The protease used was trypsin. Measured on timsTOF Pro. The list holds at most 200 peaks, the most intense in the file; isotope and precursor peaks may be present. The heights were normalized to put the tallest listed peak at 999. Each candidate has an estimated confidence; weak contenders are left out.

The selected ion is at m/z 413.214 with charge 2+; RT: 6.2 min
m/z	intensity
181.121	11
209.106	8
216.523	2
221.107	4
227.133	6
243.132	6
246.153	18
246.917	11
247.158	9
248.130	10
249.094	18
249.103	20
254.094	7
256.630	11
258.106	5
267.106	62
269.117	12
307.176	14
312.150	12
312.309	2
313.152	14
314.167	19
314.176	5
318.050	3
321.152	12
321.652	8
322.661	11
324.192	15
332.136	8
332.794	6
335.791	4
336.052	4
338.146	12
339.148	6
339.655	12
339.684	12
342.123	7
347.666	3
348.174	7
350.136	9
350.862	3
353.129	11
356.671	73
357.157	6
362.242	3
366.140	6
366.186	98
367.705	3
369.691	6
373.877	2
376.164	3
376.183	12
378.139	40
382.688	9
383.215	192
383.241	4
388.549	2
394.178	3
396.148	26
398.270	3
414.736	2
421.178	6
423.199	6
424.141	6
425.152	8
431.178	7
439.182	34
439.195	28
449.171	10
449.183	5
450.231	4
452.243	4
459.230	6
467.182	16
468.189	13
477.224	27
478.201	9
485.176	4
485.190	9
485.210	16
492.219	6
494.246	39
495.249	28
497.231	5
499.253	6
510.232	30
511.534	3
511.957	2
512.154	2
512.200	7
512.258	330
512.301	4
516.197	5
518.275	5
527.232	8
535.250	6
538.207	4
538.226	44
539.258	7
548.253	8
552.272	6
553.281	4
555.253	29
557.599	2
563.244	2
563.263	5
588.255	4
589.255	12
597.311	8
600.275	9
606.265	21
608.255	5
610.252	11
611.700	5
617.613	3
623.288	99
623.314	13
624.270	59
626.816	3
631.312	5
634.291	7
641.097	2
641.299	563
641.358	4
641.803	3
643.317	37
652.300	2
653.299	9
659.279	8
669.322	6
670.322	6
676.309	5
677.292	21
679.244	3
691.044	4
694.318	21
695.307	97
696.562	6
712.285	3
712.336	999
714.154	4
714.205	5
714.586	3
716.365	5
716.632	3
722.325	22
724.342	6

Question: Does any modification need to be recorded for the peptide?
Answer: No modifications to list.

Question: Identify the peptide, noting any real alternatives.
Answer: IAEEHAR
P(correct): 99%
Other possibilities: none

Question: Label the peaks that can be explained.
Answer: 246.153 y2; 256.630 y4²⁺; 267.106 int(EH); 312.150 y5-H2O²⁺; 314.167 b3; 321.152 y5²⁺; 321.652 y5²⁺ 13C; 338.146 int(EHA); 339.148 int(EHA) 13C; 347.666 y6-H2O²⁺; 356.671 y6²⁺; 366.186 y3-NH3; 378.139 int(EEH-H2O); 383.215 y3; 396.148 int(EEH); 494.246 y4-H2O; 512.258 y4; 623.288 y5-H2O; 624.270 y5-NH3; 641.299 y5; 694.318 y6-H2O; 695.307 y6-NH3; 712.336 y6

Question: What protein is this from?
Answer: Zn-dependent protease family protein (CCNA_00311, A0A0H3C495), residues 129 to 135.

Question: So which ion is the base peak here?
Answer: At m/z 712.336 the ion is y6, which denotes the last 6 residues (AEEHAR), charge 1+.